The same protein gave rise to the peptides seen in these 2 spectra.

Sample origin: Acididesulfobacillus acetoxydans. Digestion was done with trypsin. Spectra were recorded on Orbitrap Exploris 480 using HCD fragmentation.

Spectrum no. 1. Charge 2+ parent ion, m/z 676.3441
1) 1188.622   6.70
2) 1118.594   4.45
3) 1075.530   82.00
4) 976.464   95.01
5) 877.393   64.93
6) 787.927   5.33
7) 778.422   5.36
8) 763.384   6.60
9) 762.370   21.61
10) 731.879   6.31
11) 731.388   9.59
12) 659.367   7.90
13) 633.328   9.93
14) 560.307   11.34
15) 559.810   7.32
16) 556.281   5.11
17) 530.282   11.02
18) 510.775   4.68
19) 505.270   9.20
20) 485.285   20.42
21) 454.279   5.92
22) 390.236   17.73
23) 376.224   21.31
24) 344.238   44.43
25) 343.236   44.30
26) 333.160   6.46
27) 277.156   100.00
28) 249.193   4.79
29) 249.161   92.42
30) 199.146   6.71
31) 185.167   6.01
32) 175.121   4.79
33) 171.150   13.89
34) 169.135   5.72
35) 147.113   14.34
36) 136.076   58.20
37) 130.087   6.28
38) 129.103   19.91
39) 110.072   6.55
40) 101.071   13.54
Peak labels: y1 +K (147.113); y4 +GSV (390.236); y5 +D (505.270); y6 +Q (633.328); y7 +E (762.370); y8 +D (877.393); y9 +V (976.464); y10 +V (1075.530); y11 +L (1188.622); b2 +YL (277.156); b3 +V (376.224); y1-H2O (129.103); y1-NH3 (130.087); a2 (249.161); internal VV-CO (171.150); internal VV (199.146); imm(Q) (101.071); imm(Y) (136.076)
Proposed peptides:
  YLVVDEQDGSVK (firm)

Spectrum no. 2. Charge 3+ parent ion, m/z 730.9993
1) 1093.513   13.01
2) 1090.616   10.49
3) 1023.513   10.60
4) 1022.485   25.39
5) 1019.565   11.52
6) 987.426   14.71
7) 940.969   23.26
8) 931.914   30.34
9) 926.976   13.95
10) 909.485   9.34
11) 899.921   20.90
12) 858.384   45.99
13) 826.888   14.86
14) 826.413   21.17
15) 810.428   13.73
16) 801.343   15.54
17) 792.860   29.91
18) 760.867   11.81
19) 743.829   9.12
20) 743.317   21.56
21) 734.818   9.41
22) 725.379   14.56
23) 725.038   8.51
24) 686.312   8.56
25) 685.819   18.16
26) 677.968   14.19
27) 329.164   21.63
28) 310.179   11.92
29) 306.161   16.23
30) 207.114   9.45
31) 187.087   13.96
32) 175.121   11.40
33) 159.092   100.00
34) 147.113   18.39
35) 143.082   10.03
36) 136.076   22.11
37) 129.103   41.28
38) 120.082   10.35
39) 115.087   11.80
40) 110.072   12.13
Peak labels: y1 +K (147.113); y8 (1022.485); y9 +A (1093.513); y11²⁺ +NY (685.819); y12²⁺ +D (743.317); y13²⁺ +V (792.860); y14²⁺ +M (858.384); y15²⁺ +F (931.914); b2 +AA (143.082); b3 +W (329.164); y1-H2O (129.103); y12-NH3²⁺ (734.818); y13-CH4SO²⁺ (760.867); y15-CH4SO²⁺ (899.921); a2 (115.087); imm(F) (120.082); imm(Y) (136.076); imm(W) (159.092)
Proposed peptides:
  AAWFMVDNYAQQM(ox)SDRNK (firm)
Probable co-eluting peptide: RDGLDEDWLAAAQRSPVYK (3+), giving y2 (310.179); b6 (686.312); b7 (801.343); b8 (987.426); y9 (1019.565)

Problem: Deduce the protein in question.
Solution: Dimethyl sulfoxide reductase DmsA (DEACI_1722, A0A8S0WHC7).

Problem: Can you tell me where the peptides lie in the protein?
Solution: YLVVDEQDGSVK (341-352), AAWFMVDNYAQQMSDRNK (503-520).

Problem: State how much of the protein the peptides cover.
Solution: Sequence coverage is 4% (30 of 826 residues).